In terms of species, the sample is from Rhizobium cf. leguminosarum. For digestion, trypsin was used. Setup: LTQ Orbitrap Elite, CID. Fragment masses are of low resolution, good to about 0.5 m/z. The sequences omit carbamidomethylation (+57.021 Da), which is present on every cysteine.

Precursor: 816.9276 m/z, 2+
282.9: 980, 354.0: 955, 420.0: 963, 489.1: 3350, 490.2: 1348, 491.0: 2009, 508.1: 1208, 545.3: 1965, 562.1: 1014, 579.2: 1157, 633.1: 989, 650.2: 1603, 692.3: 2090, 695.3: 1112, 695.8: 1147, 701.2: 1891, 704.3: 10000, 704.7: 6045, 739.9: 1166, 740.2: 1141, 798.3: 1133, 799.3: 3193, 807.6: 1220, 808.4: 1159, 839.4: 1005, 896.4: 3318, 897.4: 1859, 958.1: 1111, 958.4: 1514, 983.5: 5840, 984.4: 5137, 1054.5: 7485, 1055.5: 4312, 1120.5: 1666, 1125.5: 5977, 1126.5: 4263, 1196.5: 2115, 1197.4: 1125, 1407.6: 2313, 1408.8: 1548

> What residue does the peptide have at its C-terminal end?
Arginine, i.e. R.

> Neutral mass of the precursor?
Taking the proton mass 1.00728 off the m/z and then multiplying by 2 gives 1631.841 Da.

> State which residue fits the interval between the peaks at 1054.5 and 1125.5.
For a gap of 71.0, the match is alanine (A), with residue mass 71.0.

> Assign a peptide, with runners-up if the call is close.
PGAPNAAASGFFSGILR
Chance of being right: 99%
Runners-up: none found

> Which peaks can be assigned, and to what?
704.3 → y14++
1054.5 → y10
1125.5 → y11
983.5 → y9
1055.5 → y10 isotope
1126.5 → y11 isotope
896.4 → y8
1407.6 → y14
1196.5 → y12
692.3 → y6
491.0 → b6-NH3
545.3 → y5
897.4 → y8 isotope
650.2 → b8
1408.8 → y14 isotope
508.1 → b6
739.9 → y15++
579.2 → b7
1197.4 → y12 isotope
695.3 → y14-H2O++
562.1 → b7-NH3
839.4 → y7
633.1 → b8-NH3
420.0 → b5-NH3

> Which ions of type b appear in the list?
b6, b7 and b8.

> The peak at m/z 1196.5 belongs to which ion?
That's y12 at m/z 1196.5, in other words the last 12 residues (AAASGFFSGILR), charge 1+.